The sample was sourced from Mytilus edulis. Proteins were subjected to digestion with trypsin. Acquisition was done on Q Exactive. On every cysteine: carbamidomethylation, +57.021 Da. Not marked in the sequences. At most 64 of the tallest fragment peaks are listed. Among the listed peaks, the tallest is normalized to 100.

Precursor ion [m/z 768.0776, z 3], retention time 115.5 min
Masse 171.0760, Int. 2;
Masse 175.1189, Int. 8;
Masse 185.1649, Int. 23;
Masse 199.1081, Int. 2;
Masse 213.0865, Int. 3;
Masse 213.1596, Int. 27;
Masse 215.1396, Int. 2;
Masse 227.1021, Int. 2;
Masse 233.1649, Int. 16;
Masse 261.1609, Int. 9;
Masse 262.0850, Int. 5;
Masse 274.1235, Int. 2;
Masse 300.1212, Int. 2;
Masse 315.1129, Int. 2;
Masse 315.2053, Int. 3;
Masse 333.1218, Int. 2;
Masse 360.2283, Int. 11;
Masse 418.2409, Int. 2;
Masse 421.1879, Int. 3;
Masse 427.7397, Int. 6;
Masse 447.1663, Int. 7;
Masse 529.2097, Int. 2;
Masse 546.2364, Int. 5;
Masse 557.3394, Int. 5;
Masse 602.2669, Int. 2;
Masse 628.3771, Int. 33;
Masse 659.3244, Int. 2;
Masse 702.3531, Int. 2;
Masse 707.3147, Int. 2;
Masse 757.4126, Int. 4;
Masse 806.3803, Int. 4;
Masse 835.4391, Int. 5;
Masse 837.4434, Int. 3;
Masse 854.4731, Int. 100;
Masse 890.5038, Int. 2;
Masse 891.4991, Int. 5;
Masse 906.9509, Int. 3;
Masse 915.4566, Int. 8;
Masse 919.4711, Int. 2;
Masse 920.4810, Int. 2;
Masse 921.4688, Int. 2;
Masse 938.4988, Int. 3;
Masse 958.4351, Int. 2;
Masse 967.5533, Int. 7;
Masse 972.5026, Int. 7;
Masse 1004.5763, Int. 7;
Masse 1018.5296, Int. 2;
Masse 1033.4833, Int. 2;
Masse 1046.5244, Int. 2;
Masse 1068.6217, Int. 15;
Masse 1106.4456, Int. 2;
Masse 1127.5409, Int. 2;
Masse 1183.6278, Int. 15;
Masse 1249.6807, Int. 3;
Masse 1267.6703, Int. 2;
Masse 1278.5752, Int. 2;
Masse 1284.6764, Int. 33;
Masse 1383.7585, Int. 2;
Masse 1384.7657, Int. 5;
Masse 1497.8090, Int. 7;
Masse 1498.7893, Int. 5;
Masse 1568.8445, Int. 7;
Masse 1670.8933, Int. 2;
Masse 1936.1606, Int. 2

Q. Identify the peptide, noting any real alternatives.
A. VLFICTANVTDTIPEPLKDR
Reliability: almost certain
Could also be: none found

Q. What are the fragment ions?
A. y1+ at 175.1189, a2+ at 185.1649, internal PE-CO at 199.1081, b2+ at 213.1596, internal TI at 215.1396, internal PE at 227.1021, internal LF-CO at 233.1649, internal LF at 261.1609, internal CT at 262.0850, internal IC at 274.1235, internal CTA-H2O at 315.1129, internal CTA at 333.1218, b3+ at 360.2283, y3+ at 418.2409, internal FIC at 421.1879, y7++ at 427.7397, internal CTAN at 447.1663, y5+ at 628.3771, y6+ at 757.4126, y15++ at 835.4391, y7-NH3+ at 837.4434, y7+ at 854.4731, y16-NH3++ at 906.9509, y16++ at 915.4566, b8+ at 919.4711, y8+ at 967.5533, b9+ at 1018.5296, y10+ at 1183.6278, y11+ at 1284.6764, y12+ at 1383.7585, y13+ at 1497.8090, y14+ at 1568.8445

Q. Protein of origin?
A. Lon protease homolog, mitochondrial (MEDL_3219, A0A8S3PXH2), residues 726 to 745; it is shared, with other genes numbering 1.

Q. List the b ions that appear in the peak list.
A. b2, b3, b8 and b9.

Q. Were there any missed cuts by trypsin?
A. 1, on the C-terminal side of K18.